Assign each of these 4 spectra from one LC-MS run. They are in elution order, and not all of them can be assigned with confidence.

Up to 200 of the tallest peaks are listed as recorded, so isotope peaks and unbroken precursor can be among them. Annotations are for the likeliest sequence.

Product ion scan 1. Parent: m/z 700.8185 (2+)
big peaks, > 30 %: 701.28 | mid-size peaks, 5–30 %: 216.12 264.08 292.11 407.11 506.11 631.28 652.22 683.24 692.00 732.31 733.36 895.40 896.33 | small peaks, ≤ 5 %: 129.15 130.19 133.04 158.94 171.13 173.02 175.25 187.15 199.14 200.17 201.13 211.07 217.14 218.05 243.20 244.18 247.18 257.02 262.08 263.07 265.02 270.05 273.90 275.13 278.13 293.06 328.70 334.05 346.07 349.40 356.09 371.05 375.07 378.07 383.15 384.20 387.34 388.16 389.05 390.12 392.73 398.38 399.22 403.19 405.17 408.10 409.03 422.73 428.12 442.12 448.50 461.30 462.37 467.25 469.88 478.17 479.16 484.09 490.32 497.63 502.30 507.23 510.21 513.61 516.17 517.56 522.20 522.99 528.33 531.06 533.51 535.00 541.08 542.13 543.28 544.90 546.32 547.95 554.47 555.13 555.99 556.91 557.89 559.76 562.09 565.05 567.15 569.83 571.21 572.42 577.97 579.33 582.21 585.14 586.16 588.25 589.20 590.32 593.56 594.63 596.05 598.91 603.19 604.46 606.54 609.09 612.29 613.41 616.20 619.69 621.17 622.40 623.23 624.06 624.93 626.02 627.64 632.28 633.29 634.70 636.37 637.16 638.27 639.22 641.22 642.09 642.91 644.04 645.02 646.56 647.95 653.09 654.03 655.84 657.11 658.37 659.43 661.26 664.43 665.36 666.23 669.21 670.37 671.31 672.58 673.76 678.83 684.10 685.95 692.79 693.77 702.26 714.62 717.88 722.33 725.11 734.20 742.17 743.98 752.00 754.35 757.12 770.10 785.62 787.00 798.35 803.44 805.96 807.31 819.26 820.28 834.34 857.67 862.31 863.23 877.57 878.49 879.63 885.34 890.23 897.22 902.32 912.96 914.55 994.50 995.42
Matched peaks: 262.08 -> y2 +SR; 631.28 -> y5 +PK(+57.02)S; 732.31 -> y6 +T; 895.40 -> y7 +Y; 994.50 -> y8 +V; 292.11 -> b2 +C(+57.02)M; 407.11 -> b3 +D; 506.11 -> b4 +V; 669.21 -> b5 +Y; 133.04 -> a1; 264.08 -> a2; 478.17 -> a4; 692.00 -> prec-H2O²⁺; 408.10 -> b3 M+1; 507.23 -> b4 M+1; 632.28 -> y5 M+1; 733.36 -> y6 M+1; 896.33 -> y7 M+1; 995.42 -> y8 M+1
Best hit: C(+57.02)MDVYTPK(+57.02)SSR (70%); none of these (30%)
Measured neutral mass: 1399.622 Da

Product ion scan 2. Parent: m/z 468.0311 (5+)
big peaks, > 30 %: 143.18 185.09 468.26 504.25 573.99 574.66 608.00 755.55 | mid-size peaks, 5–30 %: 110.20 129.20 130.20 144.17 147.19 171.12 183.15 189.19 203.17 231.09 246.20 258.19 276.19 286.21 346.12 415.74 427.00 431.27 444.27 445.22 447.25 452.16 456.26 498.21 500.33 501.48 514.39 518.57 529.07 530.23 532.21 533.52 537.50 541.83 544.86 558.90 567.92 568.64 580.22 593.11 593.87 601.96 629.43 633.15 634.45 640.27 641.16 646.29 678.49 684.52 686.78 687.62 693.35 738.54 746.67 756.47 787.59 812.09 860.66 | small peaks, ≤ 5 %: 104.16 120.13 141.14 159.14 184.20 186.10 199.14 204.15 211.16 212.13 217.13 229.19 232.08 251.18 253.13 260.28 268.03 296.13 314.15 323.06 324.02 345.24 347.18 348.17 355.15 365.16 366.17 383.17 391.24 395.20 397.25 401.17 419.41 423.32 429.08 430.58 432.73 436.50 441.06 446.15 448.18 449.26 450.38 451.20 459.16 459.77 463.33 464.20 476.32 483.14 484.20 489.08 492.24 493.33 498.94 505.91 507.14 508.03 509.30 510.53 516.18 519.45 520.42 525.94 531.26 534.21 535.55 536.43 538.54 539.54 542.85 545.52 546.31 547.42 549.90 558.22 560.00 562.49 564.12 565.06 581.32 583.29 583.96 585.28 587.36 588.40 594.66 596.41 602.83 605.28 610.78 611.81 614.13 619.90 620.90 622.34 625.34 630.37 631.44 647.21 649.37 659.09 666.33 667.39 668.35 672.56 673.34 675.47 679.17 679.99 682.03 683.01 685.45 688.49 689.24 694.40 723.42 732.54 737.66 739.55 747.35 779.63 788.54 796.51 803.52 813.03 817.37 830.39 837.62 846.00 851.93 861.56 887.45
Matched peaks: 147.19 -> y1 +K; 246.20 -> y2 +V; 693.35 -> y5 +YK(+57.02)V; 629.43 -> y11²⁺; 686.78 -> y12²⁺ +D; 755.55 -> y13²⁺ +H; 504.25 -> y13³⁺; 541.83 -> y14³⁺ +L; 860.66 -> y15²⁺ +P; 573.99 -> y15³⁺; 608.00 -> y16³⁺ +T; 646.29 -> y17³⁺ +D; 684.52 -> y18³⁺ +D; 171.12 -> b2 +GL; 401.17 -> b4 +DD; 516.18 -> b5 +D; 129.20 -> y1-H2O; 143.18 -> a2; 258.19 -> a3; 110.20 -> Imm-H; 694.40 -> y5 M+1
Best hit: GLDDDTPLHDAANNGHYK(+57.02)VVK (70%); none of these (30%)
Measured neutral mass: 2335.119 Da

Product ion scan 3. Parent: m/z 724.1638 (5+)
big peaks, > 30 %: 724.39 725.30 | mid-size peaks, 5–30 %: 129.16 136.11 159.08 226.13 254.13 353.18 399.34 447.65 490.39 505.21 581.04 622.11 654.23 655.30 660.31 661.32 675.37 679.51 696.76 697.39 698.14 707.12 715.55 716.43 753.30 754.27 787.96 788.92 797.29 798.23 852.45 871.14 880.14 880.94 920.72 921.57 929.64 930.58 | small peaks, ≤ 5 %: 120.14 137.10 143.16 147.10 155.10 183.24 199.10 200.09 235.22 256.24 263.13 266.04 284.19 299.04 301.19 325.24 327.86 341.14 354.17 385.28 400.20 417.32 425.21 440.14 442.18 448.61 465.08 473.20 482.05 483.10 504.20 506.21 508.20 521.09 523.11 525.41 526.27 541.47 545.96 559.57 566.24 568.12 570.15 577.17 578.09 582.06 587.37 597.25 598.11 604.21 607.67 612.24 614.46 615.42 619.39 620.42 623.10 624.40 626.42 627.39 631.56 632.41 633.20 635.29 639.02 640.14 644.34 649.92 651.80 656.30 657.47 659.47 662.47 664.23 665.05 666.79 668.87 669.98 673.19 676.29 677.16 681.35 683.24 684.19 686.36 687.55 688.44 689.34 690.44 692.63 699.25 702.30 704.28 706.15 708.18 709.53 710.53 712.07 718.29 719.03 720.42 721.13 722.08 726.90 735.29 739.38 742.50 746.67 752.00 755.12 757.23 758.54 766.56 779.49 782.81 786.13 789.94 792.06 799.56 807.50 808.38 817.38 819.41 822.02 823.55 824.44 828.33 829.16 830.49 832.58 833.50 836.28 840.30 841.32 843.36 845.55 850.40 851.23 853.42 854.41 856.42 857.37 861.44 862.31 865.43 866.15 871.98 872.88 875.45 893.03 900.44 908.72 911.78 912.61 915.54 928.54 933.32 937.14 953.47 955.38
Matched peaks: 147.10 -> y1 +K; 284.19 -> y2 +H; 442.18 -> y4 +SA; 654.23 -> y6 +PD; 753.30 -> y7 +V; 852.45 -> y8 +V; 953.47 -> y9 +T; 920.72 -> y18²⁺; 254.13 -> b2 +RP; 797.29 -> b6; 399.34 -> b6²⁺; 675.37 -> b11²⁺; 136.11 -> Imm-Y; 655.30 -> y6 M+1; 754.27 -> y7 M+1; 853.42 -> y8 M+1
Best hit: RPHDYQPLPGM(+57.02)SENPSVYVPGVVSTVVPDSAHK (60%); RPH(+57.02)DYQPLPGMSENPSVYVPGVVSTVVPDSAHK (5%); none of these (35%)
The doubt is over which residue is modified.
Measured neutral mass: 3615.783 Da

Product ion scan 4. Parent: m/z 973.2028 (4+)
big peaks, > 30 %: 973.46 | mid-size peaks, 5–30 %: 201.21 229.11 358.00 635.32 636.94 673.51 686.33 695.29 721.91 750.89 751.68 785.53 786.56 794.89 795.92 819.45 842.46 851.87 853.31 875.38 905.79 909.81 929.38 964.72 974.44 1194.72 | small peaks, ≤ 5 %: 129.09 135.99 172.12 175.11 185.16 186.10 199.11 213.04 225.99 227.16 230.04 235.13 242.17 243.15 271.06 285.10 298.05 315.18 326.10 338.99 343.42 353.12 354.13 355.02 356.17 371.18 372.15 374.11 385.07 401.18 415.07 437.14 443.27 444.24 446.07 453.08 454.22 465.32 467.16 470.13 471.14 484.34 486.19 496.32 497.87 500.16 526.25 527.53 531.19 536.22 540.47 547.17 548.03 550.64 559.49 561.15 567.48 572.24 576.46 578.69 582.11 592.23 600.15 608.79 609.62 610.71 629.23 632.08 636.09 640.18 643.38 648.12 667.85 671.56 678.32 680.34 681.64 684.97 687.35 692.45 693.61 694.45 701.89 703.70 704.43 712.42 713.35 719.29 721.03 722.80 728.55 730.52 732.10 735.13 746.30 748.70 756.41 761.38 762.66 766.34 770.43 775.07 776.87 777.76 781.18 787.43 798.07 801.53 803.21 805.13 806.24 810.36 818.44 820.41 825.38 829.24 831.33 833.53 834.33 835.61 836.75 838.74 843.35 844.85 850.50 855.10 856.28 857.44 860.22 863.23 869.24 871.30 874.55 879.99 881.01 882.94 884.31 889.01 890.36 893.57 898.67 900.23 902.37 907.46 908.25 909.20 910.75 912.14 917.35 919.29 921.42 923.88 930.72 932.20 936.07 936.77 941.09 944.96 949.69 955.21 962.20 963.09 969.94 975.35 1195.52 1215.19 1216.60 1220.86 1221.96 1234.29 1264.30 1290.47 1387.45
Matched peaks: 175.11 -> y1 +R; 704.43 -> y5; 819.45 -> y6 +D; 635.32 -> y10²⁺; 1194.72 -> y20²⁺; 229.11 -> b2 +VE; 358.00 -> b3 +E; 471.14 -> b4 +I; 572.24 -> b5 +T; 1216.60 -> b10; 750.89 -> b13²⁺ +GNI; 907.46 -> b16²⁺ +SIL; 201.21 -> a2; 820.41 -> y6 M+1
Best hit: VEEITMREEVGNISILQENDFGDFGMDDREIMR isolated at M+2 (75%); VEEITMREEVGNISILQEN(+0.98)DFGDFGMDDREIMR isolated at M+1 (20%)
The 1 Da shift has two readings: isotope or deamidation.
Source protein: Double-strand-break repair protein rad21 homolog (Rad21, Q61550) | Protein positions: 140-172 | Organism: Mus musculus | Measured neutral mass: 3888.782 Da (M+2 peak)

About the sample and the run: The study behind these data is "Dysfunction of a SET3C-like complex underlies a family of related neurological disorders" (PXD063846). This sample is of Mus musculus origin. Recorded for this sample: material: cells; treatment: bait: wild-type EGFP-ANKRD11. Enzymatic digestion was performed using trypsin. The peptide ions were fragmented by HCD. Fragment tolerance: 0.5 m/z.